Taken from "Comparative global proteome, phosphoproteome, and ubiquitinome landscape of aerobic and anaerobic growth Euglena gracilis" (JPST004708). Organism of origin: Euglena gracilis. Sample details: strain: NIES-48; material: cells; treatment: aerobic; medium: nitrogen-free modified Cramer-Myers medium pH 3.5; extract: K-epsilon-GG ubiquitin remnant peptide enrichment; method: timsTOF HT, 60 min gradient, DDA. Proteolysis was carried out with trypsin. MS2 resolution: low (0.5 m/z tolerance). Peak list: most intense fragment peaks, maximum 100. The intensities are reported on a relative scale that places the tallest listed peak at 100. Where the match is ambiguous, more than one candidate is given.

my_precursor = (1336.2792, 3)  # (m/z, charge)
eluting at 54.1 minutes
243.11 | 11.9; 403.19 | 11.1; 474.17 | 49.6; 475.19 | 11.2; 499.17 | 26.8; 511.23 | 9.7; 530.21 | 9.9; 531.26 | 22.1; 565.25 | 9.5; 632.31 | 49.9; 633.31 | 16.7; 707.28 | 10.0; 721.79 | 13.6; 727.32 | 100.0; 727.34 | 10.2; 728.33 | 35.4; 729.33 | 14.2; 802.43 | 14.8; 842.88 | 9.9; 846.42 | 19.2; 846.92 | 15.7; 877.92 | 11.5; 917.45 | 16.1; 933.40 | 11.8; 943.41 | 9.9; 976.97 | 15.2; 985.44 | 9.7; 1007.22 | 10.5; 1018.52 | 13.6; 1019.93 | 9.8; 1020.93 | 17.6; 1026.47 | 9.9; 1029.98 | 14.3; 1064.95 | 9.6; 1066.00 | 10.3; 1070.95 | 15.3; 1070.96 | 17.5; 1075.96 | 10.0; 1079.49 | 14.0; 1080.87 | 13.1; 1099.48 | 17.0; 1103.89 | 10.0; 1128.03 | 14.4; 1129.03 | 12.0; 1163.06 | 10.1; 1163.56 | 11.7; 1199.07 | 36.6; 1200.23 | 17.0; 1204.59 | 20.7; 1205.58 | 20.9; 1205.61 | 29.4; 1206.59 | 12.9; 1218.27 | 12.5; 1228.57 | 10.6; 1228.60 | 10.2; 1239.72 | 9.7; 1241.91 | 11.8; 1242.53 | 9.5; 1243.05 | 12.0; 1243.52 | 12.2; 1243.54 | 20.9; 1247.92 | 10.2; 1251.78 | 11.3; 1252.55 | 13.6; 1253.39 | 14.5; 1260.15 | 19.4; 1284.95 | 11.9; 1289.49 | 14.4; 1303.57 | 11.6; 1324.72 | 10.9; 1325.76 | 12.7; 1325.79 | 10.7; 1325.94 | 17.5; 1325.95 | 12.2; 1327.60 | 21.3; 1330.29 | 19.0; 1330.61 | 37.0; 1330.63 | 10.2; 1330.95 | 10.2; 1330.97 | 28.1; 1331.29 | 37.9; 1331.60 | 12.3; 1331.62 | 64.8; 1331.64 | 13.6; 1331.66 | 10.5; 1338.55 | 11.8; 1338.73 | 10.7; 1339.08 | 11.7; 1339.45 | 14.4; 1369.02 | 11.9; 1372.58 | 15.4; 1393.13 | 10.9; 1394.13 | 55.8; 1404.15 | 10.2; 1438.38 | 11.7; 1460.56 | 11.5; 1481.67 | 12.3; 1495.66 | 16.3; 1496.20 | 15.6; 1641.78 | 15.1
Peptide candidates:
* M(ox)TPQPGVPAEEC(cam)GAAVAAESSTGTWTTVWTDGLTQLDR (90%)
PTMs: oxidation on M1 and carbamidomethylation on C12; Precursor error: -5.1 ppm; Cleavages seen: 16 of 37; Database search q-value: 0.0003; Protein match: Ribulose bisphosphate carboxylase large chain (rbcL, P00878); Location: 42-79; Precursor neutral mass: 4005.816 Da
Annotation: 403.19 [y3], 531.26 [y4], 632.31 [y5], 802.43 [y7], 917.45 [y8], 1018.52 [y9], 1204.59 [y10], 1303.57 [y11], 846.42 [y14²⁺], 1128.03 [y20²⁺], 1163.06 [y21²⁺], 474.17 [b4], 727.32 [b7], 985.44 [b20²⁺], 1079.49 [b22²⁺], 1251.78 [b25²⁺], 1242.53 [b25-H2O²⁺], 1393.13 [b28-H2O²⁺], 1019.93 [b21-H2O²⁺ or y18²⁺], 1495.66 [b29²⁺ or b15-NH3], 1330.61 [precursor-H2O³⁺], 475.19 [b4 M+1], 633.31 [y5 M+1]